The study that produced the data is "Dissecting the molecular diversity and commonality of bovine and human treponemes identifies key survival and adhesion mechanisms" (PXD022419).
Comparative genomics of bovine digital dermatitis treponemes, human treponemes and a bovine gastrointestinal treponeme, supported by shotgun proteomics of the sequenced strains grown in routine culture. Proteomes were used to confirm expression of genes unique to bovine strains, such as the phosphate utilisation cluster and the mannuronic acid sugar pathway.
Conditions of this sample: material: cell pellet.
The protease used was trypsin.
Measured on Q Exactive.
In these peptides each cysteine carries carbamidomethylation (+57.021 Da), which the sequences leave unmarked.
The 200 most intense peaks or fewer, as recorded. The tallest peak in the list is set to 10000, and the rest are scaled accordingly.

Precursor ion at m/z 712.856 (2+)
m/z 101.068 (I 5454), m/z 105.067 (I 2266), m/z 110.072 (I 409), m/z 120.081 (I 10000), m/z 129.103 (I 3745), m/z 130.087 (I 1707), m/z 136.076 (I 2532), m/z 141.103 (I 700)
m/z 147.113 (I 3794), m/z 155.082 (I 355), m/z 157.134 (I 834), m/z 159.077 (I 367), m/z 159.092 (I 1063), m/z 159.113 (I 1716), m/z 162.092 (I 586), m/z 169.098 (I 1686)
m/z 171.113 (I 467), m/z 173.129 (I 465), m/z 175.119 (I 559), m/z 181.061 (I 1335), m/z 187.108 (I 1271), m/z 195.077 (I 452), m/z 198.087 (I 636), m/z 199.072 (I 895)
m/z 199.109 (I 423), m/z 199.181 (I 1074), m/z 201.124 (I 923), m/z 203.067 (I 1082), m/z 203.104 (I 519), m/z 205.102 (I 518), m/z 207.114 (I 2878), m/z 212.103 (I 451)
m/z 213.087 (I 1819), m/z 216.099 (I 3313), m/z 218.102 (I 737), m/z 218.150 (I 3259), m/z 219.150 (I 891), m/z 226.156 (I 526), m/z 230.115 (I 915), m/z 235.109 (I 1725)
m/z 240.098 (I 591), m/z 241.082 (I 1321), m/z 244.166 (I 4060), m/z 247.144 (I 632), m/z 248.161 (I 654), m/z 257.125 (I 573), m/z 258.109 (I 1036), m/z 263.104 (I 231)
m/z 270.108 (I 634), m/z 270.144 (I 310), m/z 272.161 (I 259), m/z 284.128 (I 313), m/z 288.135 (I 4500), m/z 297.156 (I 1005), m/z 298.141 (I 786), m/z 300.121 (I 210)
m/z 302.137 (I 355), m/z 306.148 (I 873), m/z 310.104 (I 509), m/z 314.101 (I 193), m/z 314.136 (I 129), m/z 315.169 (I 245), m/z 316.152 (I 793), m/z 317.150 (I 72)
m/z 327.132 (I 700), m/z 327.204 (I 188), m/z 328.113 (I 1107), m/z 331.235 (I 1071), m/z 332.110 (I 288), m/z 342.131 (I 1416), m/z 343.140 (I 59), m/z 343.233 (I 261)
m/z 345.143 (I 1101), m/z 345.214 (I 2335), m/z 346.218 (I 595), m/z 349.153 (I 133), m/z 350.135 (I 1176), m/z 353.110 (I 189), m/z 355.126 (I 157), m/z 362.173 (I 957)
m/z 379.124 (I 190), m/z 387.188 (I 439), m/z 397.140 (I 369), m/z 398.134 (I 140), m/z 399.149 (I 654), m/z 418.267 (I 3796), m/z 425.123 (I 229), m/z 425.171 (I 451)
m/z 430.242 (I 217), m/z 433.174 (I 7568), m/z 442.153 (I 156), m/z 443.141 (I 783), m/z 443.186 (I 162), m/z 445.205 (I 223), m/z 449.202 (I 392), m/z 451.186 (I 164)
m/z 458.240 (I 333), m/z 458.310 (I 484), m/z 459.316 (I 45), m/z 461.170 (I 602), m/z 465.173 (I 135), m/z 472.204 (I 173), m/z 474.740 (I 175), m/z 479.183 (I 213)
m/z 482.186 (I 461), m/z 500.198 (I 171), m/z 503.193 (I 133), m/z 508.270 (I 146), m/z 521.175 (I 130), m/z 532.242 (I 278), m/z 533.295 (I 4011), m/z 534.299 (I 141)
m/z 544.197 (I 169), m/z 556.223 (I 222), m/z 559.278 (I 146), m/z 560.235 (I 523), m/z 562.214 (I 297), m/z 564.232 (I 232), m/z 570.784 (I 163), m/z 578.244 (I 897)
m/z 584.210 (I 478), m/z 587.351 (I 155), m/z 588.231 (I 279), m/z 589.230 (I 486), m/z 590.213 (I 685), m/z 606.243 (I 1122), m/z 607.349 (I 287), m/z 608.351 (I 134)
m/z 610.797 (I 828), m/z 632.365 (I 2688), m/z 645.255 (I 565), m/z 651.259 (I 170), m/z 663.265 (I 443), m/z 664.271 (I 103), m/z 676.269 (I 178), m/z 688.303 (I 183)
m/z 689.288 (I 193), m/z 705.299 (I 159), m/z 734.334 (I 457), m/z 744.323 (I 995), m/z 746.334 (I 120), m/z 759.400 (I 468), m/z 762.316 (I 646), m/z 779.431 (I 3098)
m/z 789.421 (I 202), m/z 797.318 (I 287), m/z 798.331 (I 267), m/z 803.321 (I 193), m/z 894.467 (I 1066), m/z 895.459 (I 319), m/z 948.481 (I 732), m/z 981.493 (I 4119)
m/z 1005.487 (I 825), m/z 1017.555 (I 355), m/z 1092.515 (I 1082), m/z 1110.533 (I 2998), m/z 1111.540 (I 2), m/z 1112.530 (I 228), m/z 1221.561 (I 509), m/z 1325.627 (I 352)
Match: VSQESDFVDSLAK
ID confidence: 90%
PTMs: none
Molecular formula: C61H97N15O24
Calculated monoisotopic mass: 1423.6831 Da
Share of listed intensity explained: 42%
Bond coverage: 12 of 12
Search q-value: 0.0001
From protein: Uncharacterized protein (HMPREF9195_00429, A0AA87NTM1)
Order not shown by the fragments: none
Annotation:
mz,ion
120.081,imm. F
129.103,y1-H2O
130.087,y1-NH3
147.113,y1
159.113,a2
169.098,b2-H2O
187.108,b2
201.124,y2-NH3
218.150,y2
272.161,internal SLA
284.128,internal VDS-H2O
297.156,b3-H2O
298.141,b3-NH3
302.137,internal VDS
314.101,internal ESD-H2O
315.169,b3
316.152,internal DSL
327.132,internal SQE-H2O
331.235,y3
332.110,internal ESD
345.143,internal SQE
350.135,internal SDF
362.173,internal DFV
387.188,internal DSLA
418.267,y4
449.202,internal SDFV
479.183,internal ESDF
533.295,y5
534.299,y5 13C
610.797,y11-H2O^2+
632.365,y6
779.431,y7
894.467,y8
981.493,y9
1092.515,y10-H2O
1110.533,y10
1111.540,y10 13C
1221.561,y11-NH3
1325.627,y12